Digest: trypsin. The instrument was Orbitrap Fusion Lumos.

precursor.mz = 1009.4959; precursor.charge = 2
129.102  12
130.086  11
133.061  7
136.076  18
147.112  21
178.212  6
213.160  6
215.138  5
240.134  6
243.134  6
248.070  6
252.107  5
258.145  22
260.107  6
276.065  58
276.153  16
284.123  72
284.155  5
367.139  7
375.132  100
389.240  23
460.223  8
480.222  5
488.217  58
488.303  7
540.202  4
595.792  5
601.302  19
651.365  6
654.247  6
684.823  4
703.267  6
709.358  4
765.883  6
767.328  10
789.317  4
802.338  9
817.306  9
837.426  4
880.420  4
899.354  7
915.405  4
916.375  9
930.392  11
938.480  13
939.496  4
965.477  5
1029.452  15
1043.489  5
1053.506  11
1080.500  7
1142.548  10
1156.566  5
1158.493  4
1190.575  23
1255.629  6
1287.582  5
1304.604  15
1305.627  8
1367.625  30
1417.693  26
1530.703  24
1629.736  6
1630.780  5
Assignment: DC(cam)VLIINHDTGEYVLEK
Confidence in the match: almost certain, 99%
Calculated mass: 2016.9826 Da | Precursor mass error: -2.7 ppm | Matched intensity: 71% | Bond coverage: 14 of 16 | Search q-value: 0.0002
Ions assigned: {"b3": 375.132, "b2": 276.065, "b4": 488.217, "b12": 1367.625, "y12": 1417.693, "b13": 1530.703, "y10": 1190.575, "y3": 389.240, "y2-H2O": 258.145, "y1": 147.112, "b5": 601.302, "immonium Y": 136.076, "y2": 276.153, "y11": 1304.604, "y8": 938.480, "y1-H2O": 129.102, "y1-NH3": 130.086, "y9": 1053.506, "a4": 460.223, "y4": 488.303, "b9": 1080.500, "y5": 651.365, "b14": 1629.736, "a2": 248.070, "y13^2+": 765.883, "internal VL": 213.160, "internal LE": 243.134, "internal C(cam)V": 260.107, "internal LE-CO": 215.138, "internal INHD": 480.222, "internal NH": 252.107, "b8": 965.477, "y11-NH3": 1287.582, "y10^2+": 595.792, "y7": 837.426, "y12^2+": 709.358}